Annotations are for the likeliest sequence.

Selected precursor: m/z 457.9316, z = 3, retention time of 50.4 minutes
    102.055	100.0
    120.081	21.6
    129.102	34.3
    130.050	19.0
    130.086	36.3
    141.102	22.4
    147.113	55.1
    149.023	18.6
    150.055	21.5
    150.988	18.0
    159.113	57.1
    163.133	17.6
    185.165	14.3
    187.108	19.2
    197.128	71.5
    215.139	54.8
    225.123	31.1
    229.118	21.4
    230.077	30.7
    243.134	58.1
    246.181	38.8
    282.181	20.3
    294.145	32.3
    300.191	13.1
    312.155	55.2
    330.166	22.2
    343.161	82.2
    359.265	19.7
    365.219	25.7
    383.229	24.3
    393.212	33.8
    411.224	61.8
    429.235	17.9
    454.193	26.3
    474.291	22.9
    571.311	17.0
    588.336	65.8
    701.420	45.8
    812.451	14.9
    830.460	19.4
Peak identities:
147.113 → y(1) +K
246.181 → y(2) +V
359.265 → y(3) +L
474.291 → y(4) +D
588.336 → y(5) +N
701.420 → y(6) +L
830.460 → y(7) +E
243.134 → b(2) +EL
330.166 → b(3) +S
429.235 → b(4) +V
129.102 → y(1)-H2O
130.086 → y(1)-NH3
571.311 → y(5)-NH3
812.451 → y(7)-H2O
225.123 → b(2)-H2O
312.155 → b(3)-H2O
411.224 → b(4)-H2O
102.055 → a(1)
215.139 → a(2)
159.113 → SV-CO internal
187.108 → SV internal
229.118 → DL internal
230.077 → ND internal
282.181 → LSV-H2O internal
300.191 → LSV internal
343.161 → LND internal
Rank 1: ELSVLELNDLVK
Confidence: 99%
Modified residues: none | Monoisotopic mass: 1370.7657 Da | Precursor error: +5.3 ppm | Share of listed intensity explained: 73% | Bond coverage: 10 of 11 | Neutral mass: 1370.773 Da | Order taken from the database: E1-L2

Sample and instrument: organism=Roseburia intestinalis L1-82. Experimental condition: strain: L1-82; genome: PRJNA30005; medium: YCFA with 0.5% acetylated galactoglucomannan; time: mid-exponential phase. Digested with trypsin. Peptides were fragmented with HCD and the spectra were recorded on Q Exactive.